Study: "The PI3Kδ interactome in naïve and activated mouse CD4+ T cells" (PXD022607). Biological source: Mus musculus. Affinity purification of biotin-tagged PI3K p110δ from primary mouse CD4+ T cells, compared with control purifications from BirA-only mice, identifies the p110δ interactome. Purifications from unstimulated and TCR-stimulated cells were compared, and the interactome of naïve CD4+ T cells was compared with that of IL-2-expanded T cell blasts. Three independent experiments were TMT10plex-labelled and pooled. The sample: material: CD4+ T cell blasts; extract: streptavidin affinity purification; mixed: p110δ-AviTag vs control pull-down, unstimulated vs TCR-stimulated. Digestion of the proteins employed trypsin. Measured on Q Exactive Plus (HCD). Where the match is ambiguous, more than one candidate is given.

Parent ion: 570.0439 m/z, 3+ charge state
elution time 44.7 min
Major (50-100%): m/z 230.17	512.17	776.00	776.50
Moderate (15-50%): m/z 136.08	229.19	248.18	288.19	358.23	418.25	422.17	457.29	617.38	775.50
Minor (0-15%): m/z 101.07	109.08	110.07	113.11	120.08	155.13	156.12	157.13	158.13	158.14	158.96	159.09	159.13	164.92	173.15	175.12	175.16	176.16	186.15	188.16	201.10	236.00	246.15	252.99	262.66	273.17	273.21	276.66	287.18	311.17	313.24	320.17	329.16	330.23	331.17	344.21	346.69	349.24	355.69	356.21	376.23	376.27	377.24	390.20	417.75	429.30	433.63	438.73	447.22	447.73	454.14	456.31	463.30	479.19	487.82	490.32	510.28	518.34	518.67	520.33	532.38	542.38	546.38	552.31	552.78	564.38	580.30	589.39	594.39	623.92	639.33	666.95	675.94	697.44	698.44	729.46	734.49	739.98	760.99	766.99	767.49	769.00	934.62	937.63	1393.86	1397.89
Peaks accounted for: 376.27 = y1, 463.30 = y2, 520.33 = y3, 617.38 = y4, 487.82 = y5²⁺, 377.24 = b1, 734.49 = b2, 546.38 = b3²⁺, 349.24 = a1, 120.08 = immonium F, 230.17 = whole tag
Proposed peptide: [+229.1629]-FK[+229.1629]K[+229.1629]PGSK[+229.1629]
Match confidence: 90%
Runners-up: none
Modifications: a TMT 6/10/11-plex tag on the N-terminus, a TMT 6/10/11-plex tag on K2, a TMT 6/10/11-plex tag on K3 and a TMT 6/10/11-plex tag on K7; Formula: C69[13C]16H142N14[15N]4O17; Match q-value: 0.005